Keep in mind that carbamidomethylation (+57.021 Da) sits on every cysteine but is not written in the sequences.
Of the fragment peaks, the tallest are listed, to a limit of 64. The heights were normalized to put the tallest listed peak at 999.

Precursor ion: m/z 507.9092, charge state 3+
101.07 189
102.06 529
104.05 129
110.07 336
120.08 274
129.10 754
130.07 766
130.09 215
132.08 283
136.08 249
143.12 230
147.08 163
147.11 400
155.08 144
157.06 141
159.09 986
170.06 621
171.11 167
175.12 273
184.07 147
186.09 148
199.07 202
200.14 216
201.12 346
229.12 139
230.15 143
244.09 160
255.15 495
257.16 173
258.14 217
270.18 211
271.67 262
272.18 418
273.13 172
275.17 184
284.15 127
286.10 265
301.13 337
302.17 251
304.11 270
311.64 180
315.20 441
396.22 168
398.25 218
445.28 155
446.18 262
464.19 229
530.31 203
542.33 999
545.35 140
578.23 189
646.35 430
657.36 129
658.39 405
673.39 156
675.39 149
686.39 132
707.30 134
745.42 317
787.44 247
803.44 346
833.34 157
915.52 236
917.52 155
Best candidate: HYYWGGSEPGIQK, 0.99
Modifications: none | Chemical formula: C71H96N18O20 | Matched intensity: 39% | Bonds covered: 6 of 12 | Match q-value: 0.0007 | Source protein: Contactin-associated protein-like 2 (Cntnap2, Q9CPW0) | Residues: 715-727
Peak assignments:
* 147.11 = y_1
* 275.17 = y_2
* 445.28 = y_4
* 542.33 = y_5
* 271.67 = y_5++
* 301.13 = b_2
* 464.19 = b_3
* 129.10 = y_1-H2O
* 130.09 = y_1-NH3
* 257.16 = y_2-H2O
* 258.14 = y_2-NH3
* 446.18 = b_3-H2O
* 833.34 = b_7-H2O
* 273.13 = a_2
* 396.22 = int. PGIQ
* 101.07 = immonium Q
* 102.06 = immonium E
* 110.07 = immonium H
* 136.08 = immonium Y
* 159.09 = immonium W

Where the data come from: Sample species: Mus musculus. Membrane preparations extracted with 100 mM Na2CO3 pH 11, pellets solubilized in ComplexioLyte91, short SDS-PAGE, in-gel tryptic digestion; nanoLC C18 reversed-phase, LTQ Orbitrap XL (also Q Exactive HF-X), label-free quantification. Recorded for this sample: genotype: wild type; material: forebrain; extract: integral membrane fraction (carbonate-extracted); time: adult. Peptides were produced with trypsin as the protease.